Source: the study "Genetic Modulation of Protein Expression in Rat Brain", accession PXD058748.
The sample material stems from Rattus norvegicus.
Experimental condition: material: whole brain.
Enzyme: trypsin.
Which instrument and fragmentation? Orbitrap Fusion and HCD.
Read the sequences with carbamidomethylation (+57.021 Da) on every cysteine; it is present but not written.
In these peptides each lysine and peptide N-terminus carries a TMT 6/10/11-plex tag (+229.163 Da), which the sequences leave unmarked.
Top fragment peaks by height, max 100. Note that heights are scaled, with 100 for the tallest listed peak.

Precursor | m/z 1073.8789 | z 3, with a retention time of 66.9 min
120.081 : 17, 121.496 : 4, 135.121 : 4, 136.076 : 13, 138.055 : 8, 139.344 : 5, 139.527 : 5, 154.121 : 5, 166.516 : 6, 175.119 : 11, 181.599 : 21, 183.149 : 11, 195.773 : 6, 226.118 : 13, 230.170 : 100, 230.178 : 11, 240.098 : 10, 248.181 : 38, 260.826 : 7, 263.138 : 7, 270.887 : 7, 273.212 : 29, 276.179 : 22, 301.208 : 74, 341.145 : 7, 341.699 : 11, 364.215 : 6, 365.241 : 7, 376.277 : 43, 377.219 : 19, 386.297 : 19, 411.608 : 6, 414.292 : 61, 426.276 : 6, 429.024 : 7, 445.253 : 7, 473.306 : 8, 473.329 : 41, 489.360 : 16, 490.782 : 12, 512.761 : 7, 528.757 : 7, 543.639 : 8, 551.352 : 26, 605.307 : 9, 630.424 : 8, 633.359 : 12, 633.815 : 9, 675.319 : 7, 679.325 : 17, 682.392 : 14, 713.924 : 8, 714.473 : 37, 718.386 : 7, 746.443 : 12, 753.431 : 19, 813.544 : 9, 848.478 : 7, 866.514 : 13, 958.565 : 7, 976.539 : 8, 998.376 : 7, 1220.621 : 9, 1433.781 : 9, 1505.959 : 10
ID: AIHMALNCCGIAGGVEQFISDICPK, probability 0.99
Theoretical neutral mass: 3218.6114 Da; Mass error: +1.1 ppm; Matched intensity: 56%; Bonds covered: 12 of 24; Observed mass: 3218.615 Da; Order taken from the database: C8-G10, I11-D21
Peak annotations: {"120.081": "immonium F", "230.170": "whole tag", "273.212": "a1", "276.179": "b3++", "301.208": "b1", "341.699": "b4++", "376.277": "y1", "377.219": "b5++", "386.297": "a2", "414.292": "b2", "473.329": "y2", "490.782": "b7++", "551.352": "b3", "633.359": "y3", "679.325": "b10++", "682.392": "b4", "746.443": "y4", "753.431": "b5", "866.514": "b6"}